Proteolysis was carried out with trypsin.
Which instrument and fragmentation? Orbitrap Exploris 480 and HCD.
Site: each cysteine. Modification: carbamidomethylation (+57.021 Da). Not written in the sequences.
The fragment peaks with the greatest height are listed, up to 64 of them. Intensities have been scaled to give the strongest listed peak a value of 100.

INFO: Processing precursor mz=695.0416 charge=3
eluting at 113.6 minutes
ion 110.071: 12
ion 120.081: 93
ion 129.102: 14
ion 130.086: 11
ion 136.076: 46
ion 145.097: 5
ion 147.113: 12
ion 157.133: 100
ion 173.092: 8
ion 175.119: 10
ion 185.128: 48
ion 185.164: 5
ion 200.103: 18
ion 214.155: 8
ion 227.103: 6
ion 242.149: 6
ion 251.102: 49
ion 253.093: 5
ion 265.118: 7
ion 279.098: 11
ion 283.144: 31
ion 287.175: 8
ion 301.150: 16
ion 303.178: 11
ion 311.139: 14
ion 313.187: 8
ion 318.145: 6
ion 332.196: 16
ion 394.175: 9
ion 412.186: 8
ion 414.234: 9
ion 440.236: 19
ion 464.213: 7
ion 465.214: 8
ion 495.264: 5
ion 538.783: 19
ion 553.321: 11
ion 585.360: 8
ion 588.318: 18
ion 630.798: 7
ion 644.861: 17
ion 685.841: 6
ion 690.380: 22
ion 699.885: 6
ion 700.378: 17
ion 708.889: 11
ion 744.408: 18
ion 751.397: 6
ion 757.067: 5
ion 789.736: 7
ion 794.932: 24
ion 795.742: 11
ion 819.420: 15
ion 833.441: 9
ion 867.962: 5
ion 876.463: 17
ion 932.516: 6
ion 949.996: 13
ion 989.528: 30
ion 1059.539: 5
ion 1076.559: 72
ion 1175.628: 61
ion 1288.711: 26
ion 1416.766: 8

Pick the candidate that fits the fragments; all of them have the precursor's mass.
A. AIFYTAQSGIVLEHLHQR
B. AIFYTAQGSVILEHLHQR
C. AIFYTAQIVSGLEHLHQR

Best fit: C
The b and y ions that match come to 18 for A, 18 for B and 22 for C.

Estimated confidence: almost certain
Identified fragments:
175.119 y(1)
303.178 y(2)
440.236 y(3)
553.321 y(4)
690.380 y(5)
819.420 y(6)
989.528 y(8)
1076.559 y(9)
538.783 y(9)++
1175.628 y(10)
588.318 y(10)++
1288.711 y(11)
644.861 y(11)++
1416.766 y(12)
708.889 y(12)++
744.408 y(13)++
794.932 y(14)++
876.463 y(15)++
949.996 y(16)++
185.128 b(2)
332.196 b(3)
495.264 b(4)
1059.539 y(9)-NH3
699.885 y(12)-H2O++
700.378 y(12)-NH3++
157.133 a(2)
145.097 int. TA-CO
173.092 int. TA
200.103 int. AQ
214.155 int. QI-CO
242.149 int. QI
265.118 int. YT
283.144 int. FY-CO
301.150 int. TAQ
311.139 int. FY
313.187 int. AQI
394.175 int. FYT-H2O
412.186 int. FYT
414.234 int. TAQI
464.213 int. YTAQ
110.071 H immonium
120.081 F immonium
136.076 Y immonium